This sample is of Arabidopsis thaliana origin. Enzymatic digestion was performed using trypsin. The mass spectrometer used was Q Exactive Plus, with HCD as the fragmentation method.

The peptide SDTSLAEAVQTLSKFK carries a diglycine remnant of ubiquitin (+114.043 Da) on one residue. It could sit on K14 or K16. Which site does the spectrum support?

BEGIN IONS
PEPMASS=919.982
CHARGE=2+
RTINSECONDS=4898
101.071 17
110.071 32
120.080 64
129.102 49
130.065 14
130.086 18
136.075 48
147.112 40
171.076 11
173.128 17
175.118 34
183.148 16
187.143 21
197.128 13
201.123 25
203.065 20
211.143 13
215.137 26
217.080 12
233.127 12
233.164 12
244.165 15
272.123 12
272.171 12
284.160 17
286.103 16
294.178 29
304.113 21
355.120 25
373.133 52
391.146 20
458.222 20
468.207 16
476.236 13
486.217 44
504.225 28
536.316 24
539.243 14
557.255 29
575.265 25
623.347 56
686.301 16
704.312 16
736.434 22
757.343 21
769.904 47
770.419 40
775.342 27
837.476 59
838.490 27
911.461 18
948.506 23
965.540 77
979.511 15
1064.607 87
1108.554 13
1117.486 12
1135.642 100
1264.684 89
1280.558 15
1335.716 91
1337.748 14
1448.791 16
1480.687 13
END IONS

The modification must be on K14, not on K16, to fit y1 at 147.112 and y2 at 294.178. The residue carrying it is K14: SDTSLAEAVQTLSK(+114.04)FK.

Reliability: 0.99
Fragment ions: immonium Q at 101.071; immonium F at 120.080; y1-H2O at 129.102; y1-NH3 at 130.086; y1 at 147.112; int(SL-CO) at 173.128; int(TL-CO) at 187.143; int(TL-H2O) at 197.128; int(SL) at 201.123; b2 at 203.065; int(TL) at 215.137; int(DT) at 217.080; int(AEA) at 272.123; b3-H2O at 286.103; y2 at 294.178; b3 at 304.113; b4-H2O at 373.133; b4 at 391.146; a5 at 476.236; b5-H2O at 486.217; b5 at 504.225; y3 at 536.316; b6-H2O at 557.255; b6 at 575.265; y4 at 623.347; b7-H2O at 686.301; b7 at 704.312; y5 at 736.434; b8-H2O at 757.343; b8 at 775.342; y6 at 837.476; prec-NH3^2 at 911.461; y7-NH3 at 948.506; y7 at 965.540; y8 at 1064.607; y9 at 1135.642; y10 at 1264.684; y11 at 1335.716; y12 at 1448.791